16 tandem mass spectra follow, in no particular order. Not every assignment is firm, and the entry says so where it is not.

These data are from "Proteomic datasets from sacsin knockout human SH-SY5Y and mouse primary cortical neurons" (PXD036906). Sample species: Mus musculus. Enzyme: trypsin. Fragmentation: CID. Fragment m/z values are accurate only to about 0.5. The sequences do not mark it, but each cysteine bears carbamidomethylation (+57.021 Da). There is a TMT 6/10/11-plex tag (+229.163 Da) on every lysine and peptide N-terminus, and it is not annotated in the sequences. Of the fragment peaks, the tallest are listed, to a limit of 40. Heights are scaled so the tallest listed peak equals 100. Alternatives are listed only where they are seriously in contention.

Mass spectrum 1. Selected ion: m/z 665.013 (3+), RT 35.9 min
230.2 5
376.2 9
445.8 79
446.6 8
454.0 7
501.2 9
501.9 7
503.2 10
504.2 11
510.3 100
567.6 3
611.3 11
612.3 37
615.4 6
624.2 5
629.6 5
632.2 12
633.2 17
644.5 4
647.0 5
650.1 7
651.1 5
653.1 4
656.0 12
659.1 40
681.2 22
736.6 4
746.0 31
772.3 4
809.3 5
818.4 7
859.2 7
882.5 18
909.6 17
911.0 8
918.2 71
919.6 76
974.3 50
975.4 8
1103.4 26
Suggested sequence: GSEENLDETREQK (confidence 99%)
Fragment annotation: 510.3 -> y6^2 | 445.8 -> y5^2 | 974.3 -> b7 | 659.1 -> prec-H2O^3 | 746.0 -> y10^2 | 1103.4 -> b8 | 681.2 -> y9^2 or b10^2 | 633.2 -> y3 | 632.2 -> b4 | 504.2 -> y2 | 503.2 -> b3 | 376.2 -> y1 | 501.2 -> y6-H2O^2 | 975.4 -> b7 iso1 | 859.2 -> b6 | 809.3 -> b12^2 | 624.2 -> y8^2 | 772.3 -> y4-NH3 | 567.6 -> y7^2

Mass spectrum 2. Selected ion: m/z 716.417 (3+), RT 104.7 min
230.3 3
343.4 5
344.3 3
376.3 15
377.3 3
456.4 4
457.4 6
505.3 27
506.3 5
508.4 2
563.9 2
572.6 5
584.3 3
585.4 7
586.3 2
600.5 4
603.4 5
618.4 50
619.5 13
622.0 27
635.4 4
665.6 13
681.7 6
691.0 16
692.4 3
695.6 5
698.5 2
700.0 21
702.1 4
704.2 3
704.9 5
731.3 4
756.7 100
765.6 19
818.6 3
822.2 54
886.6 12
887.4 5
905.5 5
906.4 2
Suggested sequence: ILNTENTQVSSIIEK (confidence 99%)
Fragment annotation: 756.7 -> b12-H2O^2 | 822.2 -> b13^2 | 618.4 -> y3 | 505.3 -> y2 | 622.0 -> b9^2 | 700.0 -> b11-H2O^2 | 765.6 -> b12^2 | 376.3 -> y1 | 619.5 -> y3 iso1 | 665.6 -> b10^2 or y10-H2O^2 | 886.6 -> b14^2 or a6 | 506.3 -> y2 iso1 | 343.4 -> b1 | 905.5 -> y6 | 456.4 -> b2 | 377.3 -> y1 iso1 | 818.6 -> y5 | 906.4 -> y6 iso1 | 508.4 -> b7^2

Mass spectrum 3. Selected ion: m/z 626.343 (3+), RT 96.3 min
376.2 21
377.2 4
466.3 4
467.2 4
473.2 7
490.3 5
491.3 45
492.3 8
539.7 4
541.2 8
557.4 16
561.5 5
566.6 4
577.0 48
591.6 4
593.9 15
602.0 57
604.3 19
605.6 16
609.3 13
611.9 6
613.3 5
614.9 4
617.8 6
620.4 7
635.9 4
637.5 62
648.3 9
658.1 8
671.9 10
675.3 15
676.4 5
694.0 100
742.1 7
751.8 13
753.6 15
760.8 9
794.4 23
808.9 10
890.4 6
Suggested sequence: GQENSLSWAALDK (confidence 99%)
Fragment annotation: 694.0 -> b11^2 | 637.5 -> b10^2 | 602.0 -> b9^2 | 491.3 -> y2 | 376.2 -> y1 | 604.3 -> y3 | 557.4 -> b8-H2O^2 | 675.3 -> y4 | 751.8 -> b12^2 | 492.3 -> y2 iso1 | 676.4 -> y4 iso1 | 377.2 -> y1 iso1

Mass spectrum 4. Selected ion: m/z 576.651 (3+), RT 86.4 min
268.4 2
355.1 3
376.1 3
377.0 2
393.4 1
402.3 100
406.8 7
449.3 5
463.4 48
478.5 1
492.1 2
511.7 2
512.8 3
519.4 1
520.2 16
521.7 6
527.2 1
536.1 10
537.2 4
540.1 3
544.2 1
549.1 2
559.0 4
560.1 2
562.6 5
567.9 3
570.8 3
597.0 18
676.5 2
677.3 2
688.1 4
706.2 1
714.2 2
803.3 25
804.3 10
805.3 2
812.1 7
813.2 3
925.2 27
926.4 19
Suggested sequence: FGACFIPGLCK (confidence 99%)
Fragment annotation: 402.3 -> y5^2 | 463.4 -> b6^2 | 925.2 -> b6 | 803.3 -> y5 | 926.4 -> b6 iso1 | 597.0 -> b9^2 | 536.1 -> y2 | 804.3 -> y5 iso1 | 812.1 -> b5 | 406.8 -> b5^2 | 537.2 -> y2 iso1 | 376.1 -> y1 | 540.1 -> b8^2 | 813.2 -> b5 iso1 | 511.7 -> b7^2 | 706.2 -> y4

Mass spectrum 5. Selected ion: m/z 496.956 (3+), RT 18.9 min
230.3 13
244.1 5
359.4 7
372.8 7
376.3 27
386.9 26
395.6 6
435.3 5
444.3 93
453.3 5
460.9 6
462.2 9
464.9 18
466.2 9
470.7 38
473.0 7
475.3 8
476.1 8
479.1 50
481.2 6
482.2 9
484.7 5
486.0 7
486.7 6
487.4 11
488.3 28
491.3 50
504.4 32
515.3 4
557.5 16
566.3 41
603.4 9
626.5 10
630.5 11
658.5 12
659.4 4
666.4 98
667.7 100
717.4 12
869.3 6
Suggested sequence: ERQENVQK (confidence 99%)
Fragment annotation: 491.3 -> prec-H2O^3 | 504.4 -> y2 | 376.3 -> y1 | 386.9 -> b4^2 | 557.5 -> b7^2 | 717.4 -> y4 | 487.4 -> a2 or y2-NH3 | 626.5 -> b3-NH3 | 603.4 -> y3 | 515.3 -> b2

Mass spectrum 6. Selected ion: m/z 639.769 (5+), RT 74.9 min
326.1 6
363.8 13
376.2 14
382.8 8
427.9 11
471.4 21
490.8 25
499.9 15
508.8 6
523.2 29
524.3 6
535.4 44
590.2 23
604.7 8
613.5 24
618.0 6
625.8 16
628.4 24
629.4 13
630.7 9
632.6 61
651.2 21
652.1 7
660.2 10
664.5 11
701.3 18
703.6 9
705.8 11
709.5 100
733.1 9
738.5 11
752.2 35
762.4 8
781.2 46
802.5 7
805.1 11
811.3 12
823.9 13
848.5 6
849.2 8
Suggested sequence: GLVNLQSGAPKPEENPNLNIQFK (confidence 99%)
Fragment annotation: 709.5 -> y14^3 | 781.2 -> y17^3 | 535.4 -> b9^2 | 752.2 -> y16^3 | 523.2 -> y2 | 651.2 -> y3 | 471.4 -> a3 or b7^2 | 376.2 -> y1 | 823.9 -> y18^3 | 811.3 -> b12^2 | 733.1 -> y15^3 | 762.4 -> b11^2 | 382.8 -> y4^2 | 652.1 -> y3 iso1 | 524.3 -> y2 iso1 | 326.1 -> y3^2

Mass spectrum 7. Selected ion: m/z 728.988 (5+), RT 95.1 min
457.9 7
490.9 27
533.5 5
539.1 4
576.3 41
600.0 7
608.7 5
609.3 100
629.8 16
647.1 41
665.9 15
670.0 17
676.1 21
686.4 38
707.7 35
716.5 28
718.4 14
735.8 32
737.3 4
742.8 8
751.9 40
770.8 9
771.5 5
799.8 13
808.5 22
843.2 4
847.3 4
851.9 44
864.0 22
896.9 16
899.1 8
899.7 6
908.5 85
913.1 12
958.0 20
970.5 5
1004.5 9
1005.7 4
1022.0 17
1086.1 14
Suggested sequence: KPSETQELVQQVLSLATQDSDNPDLRDR (confidence 90%)
Fragment annotation: 908.5 -> y16^2 | 851.9 -> y15^2 | 751.9 -> y13^2 | 686.4 -> b8^2 | 735.8 -> b9^2 | 716.5 -> y12^2 | 864.0 -> b11^2 | 808.5 -> y14^2 | 958.0 -> y17^2 | 1022.0 -> y18^2 | 629.8 -> b7^2 | 665.9 -> y11^2 | 1086.1 -> y19^2 | 1004.5 -> b14-H2O^2

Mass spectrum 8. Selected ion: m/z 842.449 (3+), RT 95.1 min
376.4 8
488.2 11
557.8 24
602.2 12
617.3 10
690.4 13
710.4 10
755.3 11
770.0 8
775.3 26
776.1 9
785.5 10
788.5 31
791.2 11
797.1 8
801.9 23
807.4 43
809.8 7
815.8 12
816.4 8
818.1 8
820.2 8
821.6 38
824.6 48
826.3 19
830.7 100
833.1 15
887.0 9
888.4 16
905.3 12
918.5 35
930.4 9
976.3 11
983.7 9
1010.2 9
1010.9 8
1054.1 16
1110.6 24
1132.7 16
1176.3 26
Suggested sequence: ELVAEFTLTDNSANTTTSLLR (confidence 90%)
Fragment annotation: 918.5 -> b6 or b15^2 | 775.3 -> b12^2 | 1176.3 -> b20^2 | 1110.6 -> b19-H2O^2 | 801.9 -> b13-H2O^2 | 1054.1 -> b18-H2O^2 | 888.4 -> y8-NH3 | 1132.7 -> b8 | 690.4 -> y6 | 905.3 -> y8 | 488.2 -> y4 | 976.3 -> y9 | 791.2 -> y7

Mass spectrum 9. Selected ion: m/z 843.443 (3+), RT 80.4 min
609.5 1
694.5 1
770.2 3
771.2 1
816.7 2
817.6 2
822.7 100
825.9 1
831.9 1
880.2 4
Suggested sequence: LSEEPTFLAVAENQPPGTSVGR (confidence 60%) or something else (confidence 40%)
Fragment annotation: 880.2 -> b14^2 | 770.2 -> y8 | 771.2 -> y8 iso1

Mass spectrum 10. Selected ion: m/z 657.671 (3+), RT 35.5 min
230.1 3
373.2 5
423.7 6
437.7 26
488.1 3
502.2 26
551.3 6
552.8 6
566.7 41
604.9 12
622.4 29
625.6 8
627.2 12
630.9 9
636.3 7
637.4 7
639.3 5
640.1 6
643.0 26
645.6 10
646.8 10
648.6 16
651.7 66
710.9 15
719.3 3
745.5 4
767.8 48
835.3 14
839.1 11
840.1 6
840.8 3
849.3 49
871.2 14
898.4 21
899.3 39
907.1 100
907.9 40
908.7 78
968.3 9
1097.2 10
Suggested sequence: GKTEEECQNYVR (confidence 99%)
Fragment annotation: 651.7 -> prec-H2O^3 | 849.3 -> b10^2 | 767.8 -> b9^2 | 566.7 -> b6^2 | 899.3 -> b11^2 | 502.2 -> b5^2 | 437.7 -> b4^2 | 710.9 -> b8^2 | 627.2 -> b2-NH3 | 604.9 -> y9-H2O^2 | 839.1 -> y6 | 1097.2 -> y8 | 646.8 -> b7^2 | 968.3 -> y7 | 840.1 -> y6 iso1 | 551.3 -> y4 | 373.2 -> b3^2 | 745.5 -> b3

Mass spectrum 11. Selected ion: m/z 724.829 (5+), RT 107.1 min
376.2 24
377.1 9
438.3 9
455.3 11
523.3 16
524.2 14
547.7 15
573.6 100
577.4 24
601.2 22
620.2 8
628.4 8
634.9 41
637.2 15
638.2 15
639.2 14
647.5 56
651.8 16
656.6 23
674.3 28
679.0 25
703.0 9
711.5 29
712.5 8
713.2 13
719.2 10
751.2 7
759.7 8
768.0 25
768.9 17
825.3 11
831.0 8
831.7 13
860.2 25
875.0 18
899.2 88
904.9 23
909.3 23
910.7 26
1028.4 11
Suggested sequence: KPEIAQVIASYAATGPEQLTLAPGQLILIR (confidence 60%) or something else (confidence 40%)
Fragment annotation: 910.7 -> y17^2 | 860.2 -> y16^2 | 831.7 -> y15^2

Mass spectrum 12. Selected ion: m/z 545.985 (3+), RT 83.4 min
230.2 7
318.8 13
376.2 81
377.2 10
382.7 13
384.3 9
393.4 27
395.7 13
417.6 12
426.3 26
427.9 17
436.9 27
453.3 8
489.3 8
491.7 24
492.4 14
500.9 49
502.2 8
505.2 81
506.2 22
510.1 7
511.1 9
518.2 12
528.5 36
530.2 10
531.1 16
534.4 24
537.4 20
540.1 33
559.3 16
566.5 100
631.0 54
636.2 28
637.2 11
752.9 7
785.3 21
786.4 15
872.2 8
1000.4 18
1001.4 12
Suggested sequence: LLDTLSQMEK (confidence 99%)
Fragment annotation: 566.5 -> b8^2 | 376.2 -> y1 | 505.2 -> y2 | 631.0 -> b9^2 | 500.9 -> b7^2 | 540.1 -> prec-H2O^3 | 636.2 -> y3 | 436.9 -> b6^2 | 393.4 -> b5^2 | 426.3 -> y5^2 | 491.7 -> b7-H2O^2 | 506.2 -> y2 iso1 | 785.3 -> b5 | 1000.4 -> b7 | 318.8 -> y3^2 | 382.7 -> y4^2 | 1001.4 -> b7 iso1 | 637.2 -> y3 iso1 | 377.2 -> y1 iso1 | 384.3 -> b5-H2O^2 | 872.2 -> b6

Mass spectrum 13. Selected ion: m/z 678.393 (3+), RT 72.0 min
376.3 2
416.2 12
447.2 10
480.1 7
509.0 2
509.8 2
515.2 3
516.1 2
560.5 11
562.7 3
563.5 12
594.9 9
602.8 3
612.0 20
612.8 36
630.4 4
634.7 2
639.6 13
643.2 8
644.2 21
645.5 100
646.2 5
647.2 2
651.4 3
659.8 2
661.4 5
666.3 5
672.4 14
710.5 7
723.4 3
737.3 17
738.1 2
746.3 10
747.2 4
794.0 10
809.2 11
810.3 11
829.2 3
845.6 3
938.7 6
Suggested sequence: KEDGEGNVWIAK (confidence 99%)
Fragment annotation: 644.2 -> b8^2 | 737.3 -> b9^2 | 672.4 -> prec-H2O^3 | 416.2 -> b3^2 | 560.5 -> y3 | 746.3 -> y4 | 447.2 -> y2 | 794.0 -> b10^2 | 594.9 -> b7^2 | 747.2 -> y4 iso1 | 845.6 -> y5 | 376.3 -> y1

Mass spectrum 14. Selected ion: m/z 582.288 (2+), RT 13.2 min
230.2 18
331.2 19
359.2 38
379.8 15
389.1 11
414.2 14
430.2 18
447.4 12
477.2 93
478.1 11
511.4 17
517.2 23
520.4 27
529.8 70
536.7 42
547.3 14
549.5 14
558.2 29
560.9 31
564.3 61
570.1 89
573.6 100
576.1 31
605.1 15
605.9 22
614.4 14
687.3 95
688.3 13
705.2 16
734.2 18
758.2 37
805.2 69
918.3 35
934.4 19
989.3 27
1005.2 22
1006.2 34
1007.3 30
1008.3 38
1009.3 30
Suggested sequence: EAQEACAR (confidence 99%)
Fragment annotation: 573.6 -> prec-H2O^2 | 687.3 -> b4 | 477.2 -> y4 | 805.2 -> y7 | 359.2 -> b1 | 758.2 -> b5 | 918.3 -> b6 | 558.2 -> b3 | 989.3 -> b7 | 331.2 -> a1 | 430.2 -> b2 | 734.2 -> y6 | 688.3 -> b4 iso1 | 389.1 -> y3-NH3 | 478.1 -> y4 iso1

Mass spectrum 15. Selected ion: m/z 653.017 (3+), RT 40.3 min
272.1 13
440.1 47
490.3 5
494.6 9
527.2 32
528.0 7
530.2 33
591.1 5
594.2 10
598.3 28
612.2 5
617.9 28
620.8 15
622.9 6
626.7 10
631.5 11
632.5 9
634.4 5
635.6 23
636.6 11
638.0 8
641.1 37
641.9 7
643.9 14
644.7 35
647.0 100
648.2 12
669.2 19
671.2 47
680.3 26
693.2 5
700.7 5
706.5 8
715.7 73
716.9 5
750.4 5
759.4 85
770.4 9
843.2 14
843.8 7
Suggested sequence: SVSPPGYAAQTAASPAPR (confidence 90%)
Fragment annotation: 647.0 -> prec-H2O^3 | 759.4 -> b14^2 | 715.7 -> b13^2 | 440.1 -> y4 | 671.2 -> b12-H2O^2 | 644.7 -> b11^2 | 530.2 -> b9^2 | 527.2 -> y5 | 598.3 -> y6 | 680.3 -> b12^2 | 669.2 -> y7 | 843.2 -> b16^2 | 272.1 -> y2 | 594.2 -> b10^2 | 770.4 -> y8 | 750.4 -> b14-H2O^2

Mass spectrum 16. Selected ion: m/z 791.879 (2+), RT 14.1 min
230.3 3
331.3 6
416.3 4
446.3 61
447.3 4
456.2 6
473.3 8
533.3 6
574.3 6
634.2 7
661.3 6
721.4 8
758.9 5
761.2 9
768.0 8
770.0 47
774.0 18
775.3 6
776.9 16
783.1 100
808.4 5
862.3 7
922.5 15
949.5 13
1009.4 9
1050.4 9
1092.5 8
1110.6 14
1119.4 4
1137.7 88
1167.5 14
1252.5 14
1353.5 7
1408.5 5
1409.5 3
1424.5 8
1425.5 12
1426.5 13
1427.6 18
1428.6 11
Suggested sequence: TDSTSSNSTGPSGR (confidence 99%)
Fragment annotation: 783.1 -> prec-H2O^2 | 1137.7 -> y12 | 446.3 -> b2 | 922.5 -> b7 | 1167.5 -> b10 | 1252.5 -> y13 | 1110.6 -> b9 | 949.5 -> y10 | 1050.4 -> y11 | 1009.4 -> b8 | 473.3 -> y5 | 1092.5 -> b9-H2O | 721.4 -> b5 | 862.3 -> y9 | 634.2 -> b4 | 661.3 -> y7 | 533.3 -> b3 | 775.3 -> y8 | 456.2 -> y5-NH3 | 574.3 -> y6 | 1408.5 -> b13 | 808.4 -> b6 | 416.3 -> y4 | 1119.4 -> y12-H2O | 447.3 -> b2 iso1 | 1409.5 -> b13 iso1